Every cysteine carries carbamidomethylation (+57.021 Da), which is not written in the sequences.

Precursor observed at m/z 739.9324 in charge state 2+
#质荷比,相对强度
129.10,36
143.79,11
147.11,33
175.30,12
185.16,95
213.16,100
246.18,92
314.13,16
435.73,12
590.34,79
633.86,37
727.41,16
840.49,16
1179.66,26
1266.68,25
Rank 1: IVSPEILHKTDVK
Chance of being right: 0.99
Could also be: none
Mods: none
Molecular formula: C67H115N17O20
Precursor error: -0.1 ppm
Backbone bonds with an ion: 6 of 12
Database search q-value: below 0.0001
Protein match: CoA-binding protein (NVIE_003120, A0A060HMT2)
Protein's organism: Nitrososphaera viennensis
Fragment annotation:
129.10  y1-H2O
147.11  y1
185.16  a2
213.16  b2
246.18  y2
314.13  internal SPE
590.34  y10^2+
633.86  y11^2+
727.41  y6
840.49  y7

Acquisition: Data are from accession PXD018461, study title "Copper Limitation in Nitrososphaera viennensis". The specimen is from Nitrososphaera viennensis EN76. Recorded for this sample: strain: EN76; material: cells; treatment: copper limitation (TETA chelator); time: 13 days; extract: TRIzol protein extract. Proteins were digested with trypsin. Instrument = Q Exactive Plus. These are deconvoluted peaks, so an ion of higher charge, the precursor included, can appear at its 1+ m/z.